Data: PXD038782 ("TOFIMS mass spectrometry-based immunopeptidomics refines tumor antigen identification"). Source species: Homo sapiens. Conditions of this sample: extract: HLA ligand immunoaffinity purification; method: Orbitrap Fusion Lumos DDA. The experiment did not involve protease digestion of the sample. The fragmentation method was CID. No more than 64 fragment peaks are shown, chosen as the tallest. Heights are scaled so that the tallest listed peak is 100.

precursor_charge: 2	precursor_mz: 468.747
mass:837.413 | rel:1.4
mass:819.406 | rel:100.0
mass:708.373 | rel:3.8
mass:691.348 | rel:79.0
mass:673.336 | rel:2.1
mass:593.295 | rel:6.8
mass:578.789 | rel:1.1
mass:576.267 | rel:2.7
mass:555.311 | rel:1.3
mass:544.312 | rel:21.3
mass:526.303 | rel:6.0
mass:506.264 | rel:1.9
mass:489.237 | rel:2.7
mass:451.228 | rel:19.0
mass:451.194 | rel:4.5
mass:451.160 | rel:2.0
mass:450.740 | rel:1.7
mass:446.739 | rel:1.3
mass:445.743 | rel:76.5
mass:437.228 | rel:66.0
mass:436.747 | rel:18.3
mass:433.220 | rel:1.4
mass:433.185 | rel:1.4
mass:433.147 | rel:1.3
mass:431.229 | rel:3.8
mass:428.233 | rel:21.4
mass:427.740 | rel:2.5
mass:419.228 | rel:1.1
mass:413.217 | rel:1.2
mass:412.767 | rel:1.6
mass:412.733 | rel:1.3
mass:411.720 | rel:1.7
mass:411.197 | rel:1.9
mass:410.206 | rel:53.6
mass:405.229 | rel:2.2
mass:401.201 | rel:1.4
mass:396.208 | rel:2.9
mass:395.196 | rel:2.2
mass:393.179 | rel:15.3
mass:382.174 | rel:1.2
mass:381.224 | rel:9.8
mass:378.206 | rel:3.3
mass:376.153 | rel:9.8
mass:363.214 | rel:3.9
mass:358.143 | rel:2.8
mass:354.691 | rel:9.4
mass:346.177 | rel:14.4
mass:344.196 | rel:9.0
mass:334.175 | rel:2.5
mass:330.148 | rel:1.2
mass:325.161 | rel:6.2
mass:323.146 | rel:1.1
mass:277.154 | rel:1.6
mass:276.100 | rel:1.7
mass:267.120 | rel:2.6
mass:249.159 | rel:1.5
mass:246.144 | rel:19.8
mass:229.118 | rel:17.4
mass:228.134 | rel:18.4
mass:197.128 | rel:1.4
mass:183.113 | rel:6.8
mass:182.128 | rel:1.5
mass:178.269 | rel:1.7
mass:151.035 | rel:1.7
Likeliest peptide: VPFSLM(+15.99)QV (prob. 0.99)
Modifications: oxidation on M6; Elemental formula: C43H69N9O12S; Calculated mass: 935.4786 Da; Bonds covered: 7 of 7; Precursor neutral mass: 935.479 Da; Residues the ladder does not order: none
Labelled peaks:
b_7: 819.406
b_6: 691.348
b_5: 544.312
y_2: 246.144
y_2-H2O: 228.134
parent-CH4SO 2+: 436.747
y_2-NH3: 229.118
y_3: 393.179
y_3-NH3: 376.153
b_3: 344.196
y_5: 593.295
b_5-H2O: 526.303
b_4: 431.229
y_4-NH3: 489.237
y_5-NH3: 576.267
b_6-H2O: 673.336
y_4: 506.264
internal M(+15.99)Q: 276.100
b_2: 197.128
y_7: 837.413
b_4-H2O: 413.217